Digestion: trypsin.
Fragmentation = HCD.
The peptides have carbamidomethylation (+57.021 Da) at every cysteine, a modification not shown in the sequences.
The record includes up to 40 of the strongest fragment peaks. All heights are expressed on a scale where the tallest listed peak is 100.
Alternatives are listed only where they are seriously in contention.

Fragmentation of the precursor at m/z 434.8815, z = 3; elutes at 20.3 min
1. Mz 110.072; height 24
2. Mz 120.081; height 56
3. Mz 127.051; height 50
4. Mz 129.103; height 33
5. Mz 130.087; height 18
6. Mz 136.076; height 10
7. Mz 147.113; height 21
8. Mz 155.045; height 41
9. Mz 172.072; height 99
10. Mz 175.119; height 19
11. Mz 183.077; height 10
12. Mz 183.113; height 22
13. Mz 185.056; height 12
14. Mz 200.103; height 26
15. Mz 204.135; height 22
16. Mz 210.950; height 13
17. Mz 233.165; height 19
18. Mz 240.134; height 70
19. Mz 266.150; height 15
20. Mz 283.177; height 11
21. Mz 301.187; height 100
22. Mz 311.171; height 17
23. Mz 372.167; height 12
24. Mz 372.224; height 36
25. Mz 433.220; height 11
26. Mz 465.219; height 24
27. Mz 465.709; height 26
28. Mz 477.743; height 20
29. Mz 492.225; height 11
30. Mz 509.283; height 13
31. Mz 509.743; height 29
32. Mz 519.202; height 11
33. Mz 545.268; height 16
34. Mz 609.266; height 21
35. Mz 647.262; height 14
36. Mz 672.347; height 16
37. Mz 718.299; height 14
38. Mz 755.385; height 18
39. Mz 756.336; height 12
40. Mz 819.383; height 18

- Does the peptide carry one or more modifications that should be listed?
  Yes, modified as follows: oxidation on M6.

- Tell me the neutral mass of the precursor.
  Result 1301.623 Da; calc: (m/z − 1.00728) × 3.

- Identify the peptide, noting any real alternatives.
  GNIAQM[+15.9949]YHAPGK
ID confidence: 0.99

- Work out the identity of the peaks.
  H immonium = 110.07; y1-18 = 129.10; y1-17 = 130.09; Y immonium = 136.08; y1 = 147.11; b2-17 = 155.05; b2 = 172.07; AQ internal = 200.10; y2 = 204.14; y3-18 = 283.18; y3 = 301.19; YHA internal = 372.17; y4 = 372.22; y8-17^2+ = 465.71; y9-64^2+ = 477.74; y5 = 509.28; y9^2+ = 509.74; M[+15.9949]YHA internal = 519.20; y6 = 672.35; y7-64 = 755.39; y7 = 819.38

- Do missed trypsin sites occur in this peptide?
  It has none.

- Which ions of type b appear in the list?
  b2.

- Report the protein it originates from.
  Periodic tryptophan protein 2 homolog (PWP2, Q15269), residues 116 to 127.

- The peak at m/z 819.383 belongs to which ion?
  m/z 819.383 = y7; the last 7 residues (MYHAPGK), charge 1+.